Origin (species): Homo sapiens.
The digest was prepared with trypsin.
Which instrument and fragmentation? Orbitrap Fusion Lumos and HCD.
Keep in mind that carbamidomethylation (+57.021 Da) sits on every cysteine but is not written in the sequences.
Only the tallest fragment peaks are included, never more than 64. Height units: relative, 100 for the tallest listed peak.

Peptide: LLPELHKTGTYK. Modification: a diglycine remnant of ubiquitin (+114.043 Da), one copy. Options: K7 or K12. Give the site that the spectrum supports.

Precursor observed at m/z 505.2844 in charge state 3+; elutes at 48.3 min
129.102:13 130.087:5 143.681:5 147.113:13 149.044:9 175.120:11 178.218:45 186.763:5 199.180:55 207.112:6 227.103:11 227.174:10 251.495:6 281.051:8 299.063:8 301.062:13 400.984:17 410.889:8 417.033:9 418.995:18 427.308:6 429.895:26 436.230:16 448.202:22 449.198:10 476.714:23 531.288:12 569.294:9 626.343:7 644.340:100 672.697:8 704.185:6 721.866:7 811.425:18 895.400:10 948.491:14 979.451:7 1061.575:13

Judged by y1 at 147.113 and y5 at 569.294, the fit is to K7 and not to K12. Site = K7; peptide = LLPELHK[+114.0429]TGTYK.

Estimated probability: 0.99
What each peak is: 147.11: y1; 569.29: y5; 811.43: y6; 948.49: y7; 1061.58: y8; 531.29: y8++; 644.34: y10++; 429.90: y10+++; 227.17: b2; 129.10: y1-H2O; 130.09: y1-NH3; 199.18: a2; 227.10: internal-PE